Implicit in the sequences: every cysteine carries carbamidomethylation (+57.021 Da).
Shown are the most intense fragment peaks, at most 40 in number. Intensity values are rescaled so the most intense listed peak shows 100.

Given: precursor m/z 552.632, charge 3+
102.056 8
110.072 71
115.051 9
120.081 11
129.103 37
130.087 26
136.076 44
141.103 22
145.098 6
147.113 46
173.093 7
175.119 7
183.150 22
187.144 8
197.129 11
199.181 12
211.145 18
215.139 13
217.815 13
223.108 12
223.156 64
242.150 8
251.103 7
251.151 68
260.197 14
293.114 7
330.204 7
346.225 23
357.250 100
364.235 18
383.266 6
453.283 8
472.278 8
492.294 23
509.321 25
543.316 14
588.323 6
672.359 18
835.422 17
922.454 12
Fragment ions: E immonium (102.056), H immonium (110.072), y1-H2O (129.103), y1-NH3 (130.087), Y immonium (136.076), y1 (147.113), internal PL-CO (183.150), internal PL (211.145), internal SY-CO (223.108), a2 (223.156), internal IQ (242.150), internal SY (251.103), b2 (251.151), y2 (260.197), internal YE (293.114), b3-H2O (346.225), y3 (357.250), b3 (364.235), y4 (472.278), b4 (492.294), y5 (543.316), y6 (672.359), y7 (835.422), y8 (922.454)
Candidates, best first:
* HIIQK(gg)SYEADPLK (0.99)
Molecular formula: C74H118N20O23; Calculated mass: 1654.8679 Da; Share of listed intensity explained: 80%; Bond coverage: 11 of 12; From protein: Glutathione S-transferase C-terminal domain-containing protein (GSTCD, Q8NEC7); Location: 111-123; Species: Homo sapiens; Measured neutral mass: 1654.874 Da; Stretches of unproven order: H1-I2

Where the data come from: Biological source: Homo sapiens. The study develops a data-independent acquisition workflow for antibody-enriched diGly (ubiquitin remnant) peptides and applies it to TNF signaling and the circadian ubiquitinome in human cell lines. Sample details: strain: U2OS; material: cells; treatment: MG132 (proteasome inhibitor); dose: 10 µM; time: 4 h; medium: DMEM with 10% fetal bovine serum; extract: diGly (K-ε-GG) antibody enrichment; fraction: pool P2. Proteins were proteolysed with trypsin. Setup: Q Exactive, HCD.